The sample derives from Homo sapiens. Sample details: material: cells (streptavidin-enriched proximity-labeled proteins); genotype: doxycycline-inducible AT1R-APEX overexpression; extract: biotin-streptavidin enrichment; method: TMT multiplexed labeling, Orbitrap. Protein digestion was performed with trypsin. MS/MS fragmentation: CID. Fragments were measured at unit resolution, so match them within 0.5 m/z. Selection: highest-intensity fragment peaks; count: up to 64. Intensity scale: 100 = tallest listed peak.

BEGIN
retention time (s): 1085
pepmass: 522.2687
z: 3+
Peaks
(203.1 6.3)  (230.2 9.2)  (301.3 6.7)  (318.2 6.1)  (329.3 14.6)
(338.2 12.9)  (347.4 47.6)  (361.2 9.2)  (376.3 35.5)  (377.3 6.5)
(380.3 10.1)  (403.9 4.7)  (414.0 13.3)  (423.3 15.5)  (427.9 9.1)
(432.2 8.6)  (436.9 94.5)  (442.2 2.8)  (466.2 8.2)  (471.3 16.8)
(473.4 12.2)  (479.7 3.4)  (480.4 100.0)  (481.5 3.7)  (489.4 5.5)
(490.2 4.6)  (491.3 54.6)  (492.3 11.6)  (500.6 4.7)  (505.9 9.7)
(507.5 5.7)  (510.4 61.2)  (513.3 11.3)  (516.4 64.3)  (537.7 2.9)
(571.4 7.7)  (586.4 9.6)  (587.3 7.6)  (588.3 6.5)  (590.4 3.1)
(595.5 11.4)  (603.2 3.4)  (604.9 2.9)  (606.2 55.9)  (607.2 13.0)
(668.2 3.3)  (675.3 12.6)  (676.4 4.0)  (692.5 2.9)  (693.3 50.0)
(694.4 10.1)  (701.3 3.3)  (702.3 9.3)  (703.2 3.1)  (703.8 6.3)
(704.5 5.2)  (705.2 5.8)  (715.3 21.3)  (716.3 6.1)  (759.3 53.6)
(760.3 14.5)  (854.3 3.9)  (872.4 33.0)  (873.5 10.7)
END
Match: [+229.1629]-MPEDGLSDDK[+229.1629] - 99%
Modified residues: a TMT 6/10/11-plex tag on the N-terminus and a TMT 6/10/11-plex tag on K10
Monoisotopic mass: 1563.7856 Da
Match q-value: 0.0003
Source protein: Caldesmon (CALD1, Q05682)
Position in protein: 622-631
Taxon: Homo sapiens
Observed mass: 1563.784 Da
Peak labels:
- y1, 376.3
- y2, 491.3
- y3, 606.2
- y4, 693.3
- y4^2, 347.4
- y5^2, 403.9
- y6^2, 432.2
- b1, 361.2
- b4, 702.3
- b5, 759.3
- b5^2, 380.3
- b6, 872.4
- b6^2, 436.9
- b7^2, 480.4
- b9^2, 595.5
- y4-H2O, 675.3
- y6-H2O^2, 423.3
- b6-H2O^2, 427.9
- b7-H2O^2, 471.3
- b9-H2O^2, 586.4
- precursor-H2O^3, 516.4
- y1 iso1, 377.3
- y2 iso1, 492.3
- y3 iso1, 607.2
- y4 iso1, 694.4
- b4 iso1, 703.2
- b5 iso1, 760.3
- b6 iso1, 873.5